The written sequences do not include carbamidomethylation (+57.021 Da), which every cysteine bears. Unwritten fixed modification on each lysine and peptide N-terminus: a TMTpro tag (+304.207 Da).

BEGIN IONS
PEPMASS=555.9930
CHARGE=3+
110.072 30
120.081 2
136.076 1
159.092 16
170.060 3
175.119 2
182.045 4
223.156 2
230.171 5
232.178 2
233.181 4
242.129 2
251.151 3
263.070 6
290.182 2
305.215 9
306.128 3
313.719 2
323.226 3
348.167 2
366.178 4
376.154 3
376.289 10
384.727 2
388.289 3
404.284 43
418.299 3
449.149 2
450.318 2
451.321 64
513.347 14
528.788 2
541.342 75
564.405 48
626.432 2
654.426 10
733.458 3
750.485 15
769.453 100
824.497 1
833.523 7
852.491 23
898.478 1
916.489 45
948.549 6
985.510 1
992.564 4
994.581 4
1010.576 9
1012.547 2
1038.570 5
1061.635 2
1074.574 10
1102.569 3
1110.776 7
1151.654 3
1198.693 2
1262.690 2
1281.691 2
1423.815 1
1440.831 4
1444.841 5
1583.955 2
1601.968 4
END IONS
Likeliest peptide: VHLDM(ox)WLK (prob. 99%)
Modified residues: oxidation on M5
Molecular formula: C65[13C]14H126N14[15N]4O18S
Monoisotopic mass: 1664.9569 Da
Precursor error: +0.1 ppm
From protein: Nucleolar transcription factor 1 (UBTF, A0A9F5MXQ4)
Organism: Python bivittatus
Measured neutral mass: 1664.957 Da
Marked peaks:
y1: 451.321
y2: 564.405
y3: 750.485
y5: 1012.547
y7: 1262.690
b1: 404.284
b2: 541.342
b3: 654.426
b4: 769.453
b5: 916.489
b6: 1102.569
y3-NH3: 733.458
y4-CH4SO: 833.523
y5-CH4SO: 948.549
y6-CH4SO: 1061.635
y7-CH4SO: 1198.693
b5-CH4SO: 852.491
b5-H2O: 898.478
b6-CH4SO: 1038.570
b7-CH4SO: 1151.654
a1: 376.289
a2: 513.347
a3: 626.432
a6: 1074.574
internal-HL-CO: 223.156
internal-HL: 251.151
internal-DM(ox): 263.070
internal-HLD: 366.178
internal-LDM(ox): 376.154
internal-DM(ox)W: 449.149
imm(H): 110.072
imm(W): 159.092
whole tag: 305.215

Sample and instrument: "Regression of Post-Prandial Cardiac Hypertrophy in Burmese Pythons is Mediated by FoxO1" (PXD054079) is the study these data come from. Organism(s): Python bivittatus. Conditions of this sample: material: heart ventricle tissue; mixed: pooled feeding timepoints (TMT multiplex). Cleavage enzyme: trypsin. The instrument used was Q Exactive HF-X. Note that fragments of known charge are reported as if singly charged.